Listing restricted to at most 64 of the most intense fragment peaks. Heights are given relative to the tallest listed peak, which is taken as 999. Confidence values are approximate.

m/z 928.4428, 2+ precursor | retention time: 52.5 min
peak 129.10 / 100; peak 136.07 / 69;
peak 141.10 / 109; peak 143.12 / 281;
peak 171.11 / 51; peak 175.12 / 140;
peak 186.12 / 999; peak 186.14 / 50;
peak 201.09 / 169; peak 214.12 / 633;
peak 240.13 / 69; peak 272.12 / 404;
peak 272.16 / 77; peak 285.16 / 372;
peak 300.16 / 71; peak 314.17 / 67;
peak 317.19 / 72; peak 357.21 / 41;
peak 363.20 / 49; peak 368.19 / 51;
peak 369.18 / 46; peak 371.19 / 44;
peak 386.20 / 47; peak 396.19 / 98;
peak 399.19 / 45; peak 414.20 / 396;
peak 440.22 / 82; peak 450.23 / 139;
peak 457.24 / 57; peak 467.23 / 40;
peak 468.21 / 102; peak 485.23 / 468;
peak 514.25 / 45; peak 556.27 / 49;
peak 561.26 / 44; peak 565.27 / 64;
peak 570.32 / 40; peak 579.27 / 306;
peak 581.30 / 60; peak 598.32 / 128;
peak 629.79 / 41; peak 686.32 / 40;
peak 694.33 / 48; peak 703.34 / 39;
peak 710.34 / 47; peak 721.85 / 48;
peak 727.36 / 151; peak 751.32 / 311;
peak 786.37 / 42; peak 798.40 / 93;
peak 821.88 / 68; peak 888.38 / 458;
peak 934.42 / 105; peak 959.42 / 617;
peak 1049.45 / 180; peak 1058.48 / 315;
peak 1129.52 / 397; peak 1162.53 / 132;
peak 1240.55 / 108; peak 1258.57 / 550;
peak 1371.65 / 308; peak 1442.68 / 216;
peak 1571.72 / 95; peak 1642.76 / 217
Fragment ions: 175.12: y1+ | 363.20: y3+ | 450.23: y4+ | 579.27: y5+ | 751.32: y7+ | 888.38: y8+ | 959.42: y9+ | 1058.48: y10+ | 1129.52: y11+ | 565.27: y11++ | 1258.57: y12+ | 629.79: y12++ | 1371.65: y13+ | 686.32: y13++ | 1442.68: y14+ | 721.85: y14++ | 1571.72: y15+ | 786.37: y15++ | 1642.76: y16+ | 821.88: y16++ | 214.12: b2+ | 285.16: b3+ | 414.20: b4+ | 485.23: b5+ | 598.32: b6+ | 727.36: b7+ | 798.40: b8+ | 561.26: y5-H2O+ | 1240.55: y12-H2O+ | 396.19: b4-H2O+ | 467.23: b5-H2O+ | 186.12: a2+ | 386.20: a4+ | 570.32: a6+ | 143.12: int VA-CO | 171.11: int VA | 201.09: int AE | 272.12: int AEA | 300.16: int VAE | 314.17: int EAI | 371.19: int VAEA
Peptide: [+57.0215]-GVAEAIEAVAHGDESTSR
Match confidence: likely

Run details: Derived from Escherichia coli. The peptides come from proteins digested with trypsin. The instrument in this experiment was Q Exactive; ions were fragmented by HCD.